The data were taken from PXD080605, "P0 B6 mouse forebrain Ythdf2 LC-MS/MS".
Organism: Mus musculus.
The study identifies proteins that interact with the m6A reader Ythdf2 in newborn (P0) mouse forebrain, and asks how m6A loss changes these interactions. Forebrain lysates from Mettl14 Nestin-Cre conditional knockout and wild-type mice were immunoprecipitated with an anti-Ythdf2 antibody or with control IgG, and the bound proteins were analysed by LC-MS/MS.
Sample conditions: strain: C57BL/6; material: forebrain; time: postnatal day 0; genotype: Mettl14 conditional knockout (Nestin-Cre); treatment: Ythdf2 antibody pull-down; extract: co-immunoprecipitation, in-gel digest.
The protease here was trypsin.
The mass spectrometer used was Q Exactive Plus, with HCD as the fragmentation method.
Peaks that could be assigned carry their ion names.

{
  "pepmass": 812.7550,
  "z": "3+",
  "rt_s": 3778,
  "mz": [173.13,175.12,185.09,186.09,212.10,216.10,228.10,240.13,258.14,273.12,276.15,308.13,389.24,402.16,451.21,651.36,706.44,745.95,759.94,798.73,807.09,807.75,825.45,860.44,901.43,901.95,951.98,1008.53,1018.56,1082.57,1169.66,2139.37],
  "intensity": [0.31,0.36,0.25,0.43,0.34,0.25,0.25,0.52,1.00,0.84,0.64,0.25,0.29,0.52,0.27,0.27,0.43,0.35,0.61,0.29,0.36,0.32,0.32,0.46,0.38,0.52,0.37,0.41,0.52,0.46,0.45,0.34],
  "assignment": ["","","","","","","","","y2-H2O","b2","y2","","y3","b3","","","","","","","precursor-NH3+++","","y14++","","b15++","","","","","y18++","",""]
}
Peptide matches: {"[+57.0215]-TNEKEQLQGLNDRFAVFIEK": "outside chance, 35%"}
Observed mass: 2435.243 Da